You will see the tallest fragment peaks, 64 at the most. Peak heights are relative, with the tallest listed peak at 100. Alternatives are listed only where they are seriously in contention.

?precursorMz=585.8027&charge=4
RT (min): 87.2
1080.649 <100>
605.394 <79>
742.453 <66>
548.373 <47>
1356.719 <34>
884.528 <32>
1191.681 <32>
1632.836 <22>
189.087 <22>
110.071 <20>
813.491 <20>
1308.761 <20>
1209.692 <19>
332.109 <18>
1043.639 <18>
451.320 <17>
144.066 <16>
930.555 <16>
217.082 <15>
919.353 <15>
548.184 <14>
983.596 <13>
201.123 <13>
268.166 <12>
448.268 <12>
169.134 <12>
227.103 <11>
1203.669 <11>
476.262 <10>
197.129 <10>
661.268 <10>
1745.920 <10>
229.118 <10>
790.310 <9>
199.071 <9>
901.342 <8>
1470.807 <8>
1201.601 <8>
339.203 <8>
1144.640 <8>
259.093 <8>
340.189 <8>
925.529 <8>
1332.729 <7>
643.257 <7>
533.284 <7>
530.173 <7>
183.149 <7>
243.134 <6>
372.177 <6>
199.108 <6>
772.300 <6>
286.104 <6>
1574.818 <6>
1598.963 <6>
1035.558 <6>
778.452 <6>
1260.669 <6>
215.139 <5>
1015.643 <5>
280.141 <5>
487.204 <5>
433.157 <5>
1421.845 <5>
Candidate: DTSEDIEELVEPVAAHGPK[TMTpro], probability 99%
Modifications: a TMTpro tag on K19 | Formula: C95[13C]7H163N23[15N]2O37 | Calculated mass: 2339.1817 Da | Precursor mass error: -0.0 ppm | Share of listed intensity explained: 77% | Bond coverage: 16 of 18 | Measured neutral mass: 2339.182 Da
Fragment ions:
1080.649: y8
605.394: y3
742.453: y4
548.373: y2
884.528: y6
1191.681: y9-H2O
189.087: a2
110.071: imm. H
813.491: y5
1308.761: y10
1209.692: y9
332.109: internal-SED
451.320: y1
217.082: b2
919.353: b8
548.184: b5
983.596: y7
201.123: internal-DI-CO
268.166: internal-PVA
169.134: internal-PV-CO
227.103: internal-EP
476.262: internal-PVAAH
197.129: internal-PV
661.268: b6
229.118: internal-DI
790.310: b7
199.071: b2-H2O
901.342: b8-H2O
339.203: internal-PVAA
259.093: internal-EE
643.257: b6-H2O
533.284: internal-PVAAHG
530.173: b5-H2O
243.134: internal-IE
372.177: internal-IEE
199.108: internal-EP-CO
772.300: b7-H2O
286.104: b3-H2O
215.139: internal-IE-CO
280.141: internal-AAH
487.204: internal-EDIE
433.157: b4
1421.845: y11

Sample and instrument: Species of origin: Rattus norvegicus. Experimental condition: material: hippocampus; time: young adult (8 weeks old at start); tmt mix: ethanol gavage and water gavage rats; fraction: 4. The sample was digested using trypsin. The spectra were recorded on Q Exactive HF.